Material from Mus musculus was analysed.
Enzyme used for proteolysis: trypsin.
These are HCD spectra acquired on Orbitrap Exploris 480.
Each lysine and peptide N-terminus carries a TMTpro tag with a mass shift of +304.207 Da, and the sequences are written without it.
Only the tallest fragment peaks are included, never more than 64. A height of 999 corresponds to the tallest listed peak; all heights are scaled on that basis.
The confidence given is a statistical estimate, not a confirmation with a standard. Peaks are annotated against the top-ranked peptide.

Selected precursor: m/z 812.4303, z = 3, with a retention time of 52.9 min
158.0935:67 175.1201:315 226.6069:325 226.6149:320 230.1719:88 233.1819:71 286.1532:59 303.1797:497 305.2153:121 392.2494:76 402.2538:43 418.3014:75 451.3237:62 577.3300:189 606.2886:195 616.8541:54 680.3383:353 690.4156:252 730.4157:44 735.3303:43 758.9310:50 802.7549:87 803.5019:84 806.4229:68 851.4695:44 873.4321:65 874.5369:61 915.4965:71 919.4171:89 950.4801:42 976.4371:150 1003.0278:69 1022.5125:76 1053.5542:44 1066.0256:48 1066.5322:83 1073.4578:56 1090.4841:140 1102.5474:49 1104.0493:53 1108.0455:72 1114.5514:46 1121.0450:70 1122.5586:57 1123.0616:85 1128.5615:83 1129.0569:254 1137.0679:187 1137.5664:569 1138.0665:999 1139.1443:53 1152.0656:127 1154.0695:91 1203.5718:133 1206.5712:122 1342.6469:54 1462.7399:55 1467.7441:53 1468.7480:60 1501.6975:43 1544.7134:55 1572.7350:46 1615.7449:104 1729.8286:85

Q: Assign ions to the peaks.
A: y1 +R = 175.1201; y2 +Q = 303.1797; y5 +SSE = 606.2886; y6 +E = 735.3303; y8 +PS = 919.4171; y9 +G = 976.4371; y10 +N = 1090.4841; y11 +L = 1203.5718; y12²⁺ +R = 680.3383; y16²⁺ = 873.4321; y19²⁺ +GQI = 1022.5125; b1 +S = 392.2494; b3 +GQ = 577.3300; b4 +I = 690.4156; b5 +L = 803.5019; b6 +A = 874.5369; b9²⁺ +SDR = 616.8541; b11²⁺ +LN = 730.4157; b12²⁺ +G = 758.9310; b15²⁺ +PSE = 915.4965; y1-NH3 = 158.0935; y2-NH3 = 286.1532; y10-NH3 = 1073.4578; y12-NH3 = 1342.6469; y14-NH3 = 1544.7134; y15-NH3 = 1615.7449; b19-NH3²⁺ = 1122.5586; precursor-H2O³⁺ = 806.4229; cleaved tag = 305.2153; b19-NH3²⁺ iso1 = 1123.0616

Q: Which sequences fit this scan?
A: SGQILASDRLNGPSESSEQR
ID confidence: 90%